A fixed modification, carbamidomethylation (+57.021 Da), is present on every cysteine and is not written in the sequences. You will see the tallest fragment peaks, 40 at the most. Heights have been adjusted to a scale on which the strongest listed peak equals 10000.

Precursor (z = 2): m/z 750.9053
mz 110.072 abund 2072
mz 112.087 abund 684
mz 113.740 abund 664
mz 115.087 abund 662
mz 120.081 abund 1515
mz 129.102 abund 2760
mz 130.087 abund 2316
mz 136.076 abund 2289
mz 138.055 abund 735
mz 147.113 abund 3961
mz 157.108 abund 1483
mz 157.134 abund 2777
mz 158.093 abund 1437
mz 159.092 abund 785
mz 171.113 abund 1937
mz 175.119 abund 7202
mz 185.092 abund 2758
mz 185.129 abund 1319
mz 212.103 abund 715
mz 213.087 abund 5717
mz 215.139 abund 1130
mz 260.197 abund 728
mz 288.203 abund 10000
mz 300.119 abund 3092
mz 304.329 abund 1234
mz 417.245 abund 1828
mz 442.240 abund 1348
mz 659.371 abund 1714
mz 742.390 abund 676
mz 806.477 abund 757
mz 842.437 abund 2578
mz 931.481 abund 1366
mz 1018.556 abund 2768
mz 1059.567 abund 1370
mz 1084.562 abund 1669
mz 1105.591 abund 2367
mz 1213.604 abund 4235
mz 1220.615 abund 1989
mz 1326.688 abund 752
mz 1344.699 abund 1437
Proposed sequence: RVGEIASELEELR - 0.99
Modifications: none | Chemical formula: C63H109N19O23 | Mass error: +1.1 ppm | Cleavages seen: 6 of 12 | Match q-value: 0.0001 | Stretches of unproven order: V2-E4, I5-E8, L9-E10
Ions assigned:
* 175.119 = y1
* 288.203 = y2
* 417.245 = y3
* 659.371 = y5
* 1059.567 = y9
* 1344.699 = y12
* 442.240 = b4
* 842.437 = b8
* 1084.562 = b10
* 1213.604 = b11
* 1326.688 = b12
* 157.108 = y1-H2O
* 158.093 = y1-NH3
* 742.390 = prec-NH3²⁺
* 157.134 = int(IA-CO)
* 185.129 = int(IA)
* 112.087 = R-NH3 immonium

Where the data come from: Digest: trypsin. For these measurements the instrument was Q Exactive.